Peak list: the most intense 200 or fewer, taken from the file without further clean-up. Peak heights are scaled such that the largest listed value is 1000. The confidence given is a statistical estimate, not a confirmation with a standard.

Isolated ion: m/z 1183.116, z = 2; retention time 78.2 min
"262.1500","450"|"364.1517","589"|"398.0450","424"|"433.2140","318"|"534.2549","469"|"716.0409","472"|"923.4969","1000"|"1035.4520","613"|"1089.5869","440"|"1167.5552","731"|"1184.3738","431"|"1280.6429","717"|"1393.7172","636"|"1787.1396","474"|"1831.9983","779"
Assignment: AVFESPDILLLDEPTNHLDVK
Reliability: 90%
Mods: none | Share of listed intensity explained: 58% | Cleavages seen: 5 of 20 | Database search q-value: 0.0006 | Protein match: ABC transporter domain-containing protein (ASPBRDRAFT_29354, A0A1L9UKX1) | Residues: 580-600 | Taxon: Aspergillus brasiliensis | Observed mass: 2364.217 Da
Assigned peaks:
mz,ion
923.4969,y(8)
1831.9983,y(16)
1167.5552,y(10)
1280.6429,y(11)
1393.7172,y(12)
364.1517,internal FES
534.2549,b(5)

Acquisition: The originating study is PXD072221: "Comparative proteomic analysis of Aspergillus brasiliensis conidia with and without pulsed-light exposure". This one is from Aspergillus brasiliensis CBS 101740. Conditions of this sample: strain: CBS 101740; material: conidia; treatment: untreated control; dose: 0 J/cm2. Protease: trypsin. Mass spectrometer: Q Exactive HF.